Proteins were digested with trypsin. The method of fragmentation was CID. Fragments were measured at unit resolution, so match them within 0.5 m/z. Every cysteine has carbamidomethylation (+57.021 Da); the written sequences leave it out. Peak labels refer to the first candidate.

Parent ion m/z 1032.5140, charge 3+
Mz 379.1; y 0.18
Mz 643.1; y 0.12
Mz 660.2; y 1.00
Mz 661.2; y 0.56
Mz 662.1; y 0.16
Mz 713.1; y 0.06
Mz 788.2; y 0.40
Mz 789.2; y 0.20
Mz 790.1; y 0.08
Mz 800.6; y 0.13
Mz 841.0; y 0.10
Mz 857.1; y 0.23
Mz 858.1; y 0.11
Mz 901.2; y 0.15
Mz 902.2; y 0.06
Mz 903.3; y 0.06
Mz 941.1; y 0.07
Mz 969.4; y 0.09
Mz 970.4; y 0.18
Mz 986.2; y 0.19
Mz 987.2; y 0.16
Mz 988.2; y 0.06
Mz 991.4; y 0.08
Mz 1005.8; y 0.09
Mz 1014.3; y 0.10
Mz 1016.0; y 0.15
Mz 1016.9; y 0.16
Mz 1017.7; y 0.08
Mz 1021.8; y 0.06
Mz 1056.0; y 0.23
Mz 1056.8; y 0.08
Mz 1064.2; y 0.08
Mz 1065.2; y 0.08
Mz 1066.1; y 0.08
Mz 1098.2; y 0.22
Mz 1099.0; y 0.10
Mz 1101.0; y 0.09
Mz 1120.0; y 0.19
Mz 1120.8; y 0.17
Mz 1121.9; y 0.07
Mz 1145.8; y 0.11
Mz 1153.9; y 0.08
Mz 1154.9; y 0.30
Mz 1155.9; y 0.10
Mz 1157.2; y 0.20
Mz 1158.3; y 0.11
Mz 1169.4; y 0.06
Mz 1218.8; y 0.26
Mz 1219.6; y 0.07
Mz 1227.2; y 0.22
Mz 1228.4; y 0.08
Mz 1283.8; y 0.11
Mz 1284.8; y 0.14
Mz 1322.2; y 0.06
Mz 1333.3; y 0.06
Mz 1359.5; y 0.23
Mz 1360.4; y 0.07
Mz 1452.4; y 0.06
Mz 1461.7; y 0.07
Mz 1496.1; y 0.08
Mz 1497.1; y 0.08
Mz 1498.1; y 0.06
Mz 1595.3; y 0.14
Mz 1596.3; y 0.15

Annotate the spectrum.
379.1 (y3), 643.1 (b6), 660.2 (y6), 661.2 (y6+i), 788.2 (y7), 789.2 (y7+i), 800.6 (y14^2), 857.1 (b8), 858.1 (b8+i), 901.2 (y8), 902.2 (y8+i), 970.4 (y17^2), 986.2 (b9), 987.2 (b9+i), 1064.2 (y9), 1098.2 (b20^2), 1120.0 (y20^2), 1154.9 (b21^2), 1157.2 (b11), 1158.3 (b11+i), 1169.4 (y21^2), 1227.2 (y10 or y22^2), 1283.8 (y23^2), 1333.3 (y24^2), 1359.5 (b25^2)

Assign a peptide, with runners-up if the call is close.
DSDLVLDVEGNPLEVGSEYYIQPAIGFR (confidence 0.99)

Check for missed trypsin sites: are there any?
Missed cleavages: none.

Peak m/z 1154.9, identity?
The peak at m/z 1154.9 is the ion b21^2, which here means the first 21 residues (DSDLVLDVEGNPLEVGSEYYI), charge 2+.

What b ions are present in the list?
b6, b8, b9, b11, b20, b21 and b25.

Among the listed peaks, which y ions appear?
y3, y6, y7, y8, y9, y14, y17, y20, y21, y23 and y24.